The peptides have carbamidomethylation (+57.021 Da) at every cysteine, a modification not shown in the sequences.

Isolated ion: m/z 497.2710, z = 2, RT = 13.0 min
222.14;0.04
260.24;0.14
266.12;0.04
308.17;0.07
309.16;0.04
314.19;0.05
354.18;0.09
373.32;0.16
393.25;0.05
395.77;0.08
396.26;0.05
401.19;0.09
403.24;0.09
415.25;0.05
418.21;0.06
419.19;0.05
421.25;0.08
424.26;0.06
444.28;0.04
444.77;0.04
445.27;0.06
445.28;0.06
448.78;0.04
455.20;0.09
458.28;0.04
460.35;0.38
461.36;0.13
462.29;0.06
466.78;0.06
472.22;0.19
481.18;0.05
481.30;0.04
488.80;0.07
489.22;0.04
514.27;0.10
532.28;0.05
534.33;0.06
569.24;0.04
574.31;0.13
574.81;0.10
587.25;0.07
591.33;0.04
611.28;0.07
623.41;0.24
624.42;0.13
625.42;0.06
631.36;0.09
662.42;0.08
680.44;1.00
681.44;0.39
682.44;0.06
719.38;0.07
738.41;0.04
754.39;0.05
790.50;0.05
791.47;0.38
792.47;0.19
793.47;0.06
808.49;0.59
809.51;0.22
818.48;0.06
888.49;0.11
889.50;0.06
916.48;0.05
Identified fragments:
ion	m/z
y2 +LK	260.24
y3 +L	373.32
y4 +S	460.35
y5 +Y	623.41
y6 +G	680.44
y7 +Q	808.49
b3 +ANQ	314.19
b5 +GY	534.33
y6-H2O	662.42
y7-H2O	790.50
y7-NH3	791.47
b4-NH3	354.18
y4 isotope	461.36
y5 isotope	624.42
y6 isotope	681.44
y7-NH3 isotope	792.47
y7 isotope	809.51
Matches:
* ANQGYSLLK - confident, 99%
PTMs: none
Formula: C44H72N12O14
Theoretical neutral mass: 992.5291 Da
Precursor error: -1.7 ppm
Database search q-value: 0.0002
Taxon: Saccharomyces cerevisiae
Observed mass: 992.527 Da
Specificity: one end was not made by the enzyme

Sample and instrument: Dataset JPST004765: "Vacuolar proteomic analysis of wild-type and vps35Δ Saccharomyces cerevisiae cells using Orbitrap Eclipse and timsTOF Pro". The sample analysed here came from Saccharomyces cerevisiae. Sample details: strain: BY4741; material: isolated vacuoles; genotype: wild type; time: stationary phase. Digestion of the proteins employed trypsin. The fragment scans are low resolution (about ±0.5 m/z).